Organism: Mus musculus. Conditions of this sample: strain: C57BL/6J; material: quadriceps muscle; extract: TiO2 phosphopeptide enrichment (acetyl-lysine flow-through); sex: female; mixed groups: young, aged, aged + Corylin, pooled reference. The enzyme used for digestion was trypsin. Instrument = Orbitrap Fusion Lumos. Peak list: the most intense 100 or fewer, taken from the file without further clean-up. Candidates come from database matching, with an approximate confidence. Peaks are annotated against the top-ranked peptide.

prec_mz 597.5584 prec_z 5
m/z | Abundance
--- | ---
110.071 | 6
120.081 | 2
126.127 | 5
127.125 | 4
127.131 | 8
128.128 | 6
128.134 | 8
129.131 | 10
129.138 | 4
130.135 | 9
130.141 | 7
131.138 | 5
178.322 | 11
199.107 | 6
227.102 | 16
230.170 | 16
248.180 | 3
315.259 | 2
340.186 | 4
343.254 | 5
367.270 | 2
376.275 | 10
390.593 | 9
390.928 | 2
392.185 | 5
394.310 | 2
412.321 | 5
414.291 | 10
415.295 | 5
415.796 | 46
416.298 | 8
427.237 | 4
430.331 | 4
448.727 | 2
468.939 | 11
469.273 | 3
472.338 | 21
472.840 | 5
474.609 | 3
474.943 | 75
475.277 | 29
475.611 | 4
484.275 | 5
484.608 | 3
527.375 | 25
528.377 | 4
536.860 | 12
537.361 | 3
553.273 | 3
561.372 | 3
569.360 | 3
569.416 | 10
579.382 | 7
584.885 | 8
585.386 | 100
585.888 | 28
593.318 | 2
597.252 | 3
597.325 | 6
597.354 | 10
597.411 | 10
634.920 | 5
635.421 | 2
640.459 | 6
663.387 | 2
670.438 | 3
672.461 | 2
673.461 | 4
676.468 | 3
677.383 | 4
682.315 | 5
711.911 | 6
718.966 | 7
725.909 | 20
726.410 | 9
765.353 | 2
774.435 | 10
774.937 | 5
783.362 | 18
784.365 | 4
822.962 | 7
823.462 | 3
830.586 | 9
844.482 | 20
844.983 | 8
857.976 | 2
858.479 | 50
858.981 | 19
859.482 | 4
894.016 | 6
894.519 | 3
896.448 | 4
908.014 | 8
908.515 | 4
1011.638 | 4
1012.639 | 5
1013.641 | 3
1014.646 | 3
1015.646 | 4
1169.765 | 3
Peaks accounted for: y_1 at 376.275, y_2^2 at 367.270, y_3 at 830.586, y_3^2 at 415.796, y_4^2 at 472.338, y_5^2 at 536.860, y_6 at 1169.765, y_6^2 at 585.386, y_6^3 at 390.593, y_7^2 at 634.920, y_8^2 at 670.438, y_9^2 at 718.966, b_1 at 343.254, b_2 at 414.291, b_3 at 527.375, b_4 at 640.459, b_10^2 at 677.383, b_11^2 at 725.909, b_12^2 at 774.435, b_13^2 at 822.962, b_14^2 at 858.479, b_15^2 at 908.014, a_1 at 315.259, internal PE-28 at 199.107, internal PE at 227.102, internal PEI at 340.186, tag ion at 230.170, reporter ion at 126.127, reporter ion at 127.125, reporter ion at 127.131, reporter ion at 128.128, reporter ion at 128.134, reporter ion at 129.131, reporter ion at 129.138, reporter ion at 130.135, reporter ion at 130.141, reporter ion at 131.138, y_6^3 13C at 390.928, b_2 13C at 415.295, y_3^2 13C at 416.298, y_4^2 13C at 472.840, b_3 13C at 528.377, y_5^2 13C at 537.361, y_6^2 13C at 585.888, y_7^2 13C at 635.421, b_11^2 13C at 726.410, b_12^2 13C at 774.937, b_13^2 13C at 823.462, b_14^2 13C at 858.981, b_14^2 13C2 at 859.482, b_15^2 13C at 908.515
Candidates: {"(+229.16)-IAIITQ(-17.03)REESPPPAVPEIPK(+229.16)K(+229.16)": "70%", "none of these": "30%"}